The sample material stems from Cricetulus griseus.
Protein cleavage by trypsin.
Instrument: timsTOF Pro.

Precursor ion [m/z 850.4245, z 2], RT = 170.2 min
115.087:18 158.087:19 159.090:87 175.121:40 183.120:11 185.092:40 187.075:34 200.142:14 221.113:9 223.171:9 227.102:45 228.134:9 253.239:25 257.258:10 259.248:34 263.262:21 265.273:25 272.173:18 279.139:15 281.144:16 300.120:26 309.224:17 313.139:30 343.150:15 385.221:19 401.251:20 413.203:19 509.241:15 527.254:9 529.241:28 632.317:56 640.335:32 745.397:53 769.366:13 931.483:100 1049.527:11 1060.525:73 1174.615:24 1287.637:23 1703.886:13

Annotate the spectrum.
y1 +R	175.12
y2 +P	272.17
y5 +C[Carbamidomethyl]SL	632.32
y6 +I	745.40
y7 +W	931.48
y8 +E	1060.53
y10 +NL	1287.64
b2 +[Acetyl]-AA	185.09
b3 +D	300.12
b4 +L	413.20
b5 +N	527.25
b6 +L	640.34
b7 +E	769.37
b5-H2O	509.24
internal-LN	228.13
imm(W)	159.09

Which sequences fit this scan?
[Acetyl]-AADLNLEWIC[Carbamidomethyl]SLPR
Conf.: near certain, 99%
Next best: nothing close

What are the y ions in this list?
y1, y2, y5, y6, y7, y8 and y10.

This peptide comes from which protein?
Pleckstrin homology domain containing, family A member 5 (A0A8C2QIN5), residues 2 to 15 (other genes whose proteins hold it: 1).